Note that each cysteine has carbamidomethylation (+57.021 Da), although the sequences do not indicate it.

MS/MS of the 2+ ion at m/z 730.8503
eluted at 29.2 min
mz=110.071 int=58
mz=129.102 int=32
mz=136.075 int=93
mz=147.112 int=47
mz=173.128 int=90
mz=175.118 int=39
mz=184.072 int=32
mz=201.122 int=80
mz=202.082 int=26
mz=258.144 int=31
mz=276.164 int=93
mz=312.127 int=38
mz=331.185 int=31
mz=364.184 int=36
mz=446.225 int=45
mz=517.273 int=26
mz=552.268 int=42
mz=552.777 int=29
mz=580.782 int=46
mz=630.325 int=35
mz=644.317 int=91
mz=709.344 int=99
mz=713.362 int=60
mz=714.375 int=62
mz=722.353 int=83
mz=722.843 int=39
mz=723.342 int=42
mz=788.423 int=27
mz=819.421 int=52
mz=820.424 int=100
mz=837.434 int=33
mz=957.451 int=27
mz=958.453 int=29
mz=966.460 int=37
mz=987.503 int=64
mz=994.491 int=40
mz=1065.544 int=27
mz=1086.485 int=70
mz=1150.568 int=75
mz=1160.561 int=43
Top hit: [Carbamyl]-SAVGHEYVAEVEK
Probability: 0.65
Assignments:
110.071: imm H
129.102: y1-H2O+
136.075: imm Y
147.112: y1+
184.072: b2-H2O+
202.082: b2+
258.144: y2-H2O+
552.268: y9++
580.782: y10++
630.325: y11++
722.353: precursor-NH3++
819.421: y7-H2O+
820.424: y7-NH3+
837.434: y7+
957.451: b9+
958.453: b9+ M+1
966.460: y8+
1086.485: b10+
1160.561: y10+

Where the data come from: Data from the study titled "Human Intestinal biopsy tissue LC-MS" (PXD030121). Source species: Homo sapiens. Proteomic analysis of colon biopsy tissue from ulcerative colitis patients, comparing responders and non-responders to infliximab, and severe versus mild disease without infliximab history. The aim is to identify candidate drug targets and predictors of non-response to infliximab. Biopsy ground in liquid nitrogen, TCA/acetone precipitation, urea solubilisation, reduction/alkylation, trypsin digestion; EASY-nLC 1200 nanoflow LC, Orbitrap Exploris 480, label-free. Sample details: material: colon biopsy tissue; clinical group: severe ulcerative colitis; treatment: none (no infliximab history). Digested with trypsin. Peptides were fragmented with HCD and the spectra were recorded on Orbitrap Exploris 480.